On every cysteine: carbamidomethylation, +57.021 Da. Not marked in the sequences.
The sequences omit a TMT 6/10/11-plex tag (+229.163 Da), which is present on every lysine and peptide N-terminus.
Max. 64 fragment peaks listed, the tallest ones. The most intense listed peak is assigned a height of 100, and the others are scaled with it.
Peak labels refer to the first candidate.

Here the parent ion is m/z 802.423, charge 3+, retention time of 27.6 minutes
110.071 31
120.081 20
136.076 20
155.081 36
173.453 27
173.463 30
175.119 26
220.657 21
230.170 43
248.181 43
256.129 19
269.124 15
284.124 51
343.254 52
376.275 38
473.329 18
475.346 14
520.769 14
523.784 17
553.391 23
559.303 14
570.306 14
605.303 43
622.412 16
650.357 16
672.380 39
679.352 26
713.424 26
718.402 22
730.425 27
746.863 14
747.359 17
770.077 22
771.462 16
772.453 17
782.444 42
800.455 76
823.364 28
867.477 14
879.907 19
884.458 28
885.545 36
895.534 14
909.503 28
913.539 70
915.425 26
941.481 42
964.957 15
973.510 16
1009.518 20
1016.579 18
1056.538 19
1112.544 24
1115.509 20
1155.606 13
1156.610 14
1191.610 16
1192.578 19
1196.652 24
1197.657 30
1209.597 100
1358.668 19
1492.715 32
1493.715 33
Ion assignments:
- y1+ +R, 175.119
- y5+, 672.380
- y7+ +PD, 884.458
- y8+ +G, 941.481
- y10+ +GN, 1112.544
- y11+ +P, 1209.597
- y11++, 605.303
- y14+ +PGE, 1492.715
- y14++, 746.863
- b1+ +L, 343.254
- b3+ +PL, 553.391
- b4+ +C, 713.424
- b5+ +S, 800.455
- b6+ +L, 913.539
- b9+ +PGE, 1196.652
- y11-NH3+, 1192.578
- b5-H2O+, 782.444
- b6-H2O+, 895.534
- a6+, 885.545
- int. PG, 155.081
- int. PGN, 269.124
- int. PGE, 284.124
- whole tag, 230.170
- y14++ iso1, 747.359
- b9+ iso1, 1197.657
- y14+ iso1, 1493.715
Proposed peptide: LPLCSLPGEPGNGPDQQLQR
ID confidence: 0.99
Molecular formula: C100[13C]4H170N29[15N]O33S
Monoisotopic mass: 2404.2372 Da
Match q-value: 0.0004
Protein: Ataxin-7-like protein 3B (ATXN7L3B, Q96GX2)
Protein positions: 72-91
Stretches of unproven order: P2-L3, P7-E9, G11-N12, P14-D15, Q16-Q19

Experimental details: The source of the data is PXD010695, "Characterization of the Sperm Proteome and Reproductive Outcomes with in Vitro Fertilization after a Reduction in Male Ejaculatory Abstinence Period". Source organism: Homo sapiens. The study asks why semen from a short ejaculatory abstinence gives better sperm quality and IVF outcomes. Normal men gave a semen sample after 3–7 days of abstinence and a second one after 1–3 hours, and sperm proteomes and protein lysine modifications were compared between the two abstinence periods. Sample details: material: sperm from semen; clinical group: normal. The proteins had been digested by trypsin. Instrument: Orbitrap Fusion (fragmentation by HCD).